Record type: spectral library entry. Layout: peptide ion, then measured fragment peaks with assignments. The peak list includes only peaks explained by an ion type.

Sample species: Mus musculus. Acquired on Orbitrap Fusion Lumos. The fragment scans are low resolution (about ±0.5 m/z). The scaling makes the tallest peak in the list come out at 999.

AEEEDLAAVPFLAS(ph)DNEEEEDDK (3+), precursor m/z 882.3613
m/z: 129.09 | intensity: 496 | label: y1-H2O
m/z: 147.06 | intensity: 465 | label: y1
m/z: 173.11 | intensity: 797 | label: a2
m/z: 183.11 | intensity: 408 | label: b2-H2O
m/z: 201.09 | intensity: 999 | label: b2
m/z: 262.15 | intensity: 494 | label: y2
m/z: 330.04 | intensity: 456 | label: b3
m/z: 377.18 | intensity: 385 | label: y3
m/z: 506.21 | intensity: 401 | label: y4
m/z: 574.36 | intensity: 488 | label: b5
m/z: 635.40 | intensity: 549 | label: y5
m/z: 764.39 | intensity: 535 | label: y6
m/z: 810.61 | intensity: 431 | label: y14-H3PO4++ or y13++
m/z: 829.36 | intensity: 360 | label: b8
m/z: 1191.47 | intensity: 509 | label: y10-H3PO4
Match probability: 99%